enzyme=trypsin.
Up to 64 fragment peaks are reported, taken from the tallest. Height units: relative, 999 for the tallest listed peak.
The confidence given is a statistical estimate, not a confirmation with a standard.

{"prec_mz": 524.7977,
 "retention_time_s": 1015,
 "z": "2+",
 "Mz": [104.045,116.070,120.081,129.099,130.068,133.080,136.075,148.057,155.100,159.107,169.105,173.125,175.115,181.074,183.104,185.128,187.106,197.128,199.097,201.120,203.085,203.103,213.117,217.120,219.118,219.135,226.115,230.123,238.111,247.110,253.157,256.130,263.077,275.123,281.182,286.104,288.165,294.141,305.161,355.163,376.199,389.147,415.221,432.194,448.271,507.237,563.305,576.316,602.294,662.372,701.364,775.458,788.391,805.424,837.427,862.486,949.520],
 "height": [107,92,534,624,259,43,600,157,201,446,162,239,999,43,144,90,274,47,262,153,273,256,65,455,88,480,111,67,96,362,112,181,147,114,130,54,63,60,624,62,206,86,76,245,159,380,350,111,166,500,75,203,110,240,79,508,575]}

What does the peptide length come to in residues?
Its length is 10 residues.

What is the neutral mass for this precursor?
Computed: 1047.581 Da. Method: (m/z − 1.00728) × 2.

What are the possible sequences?
VSSLVDVTTK
Certainty: 0.99

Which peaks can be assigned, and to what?
448.271 is y4; 563.305 is y5; 662.372 is y6; 775.458 is y7; 862.486 is y8; 949.520 is y9; 187.106 is b2; 256.130 is b3-H2O; 415.221 is int. SLVD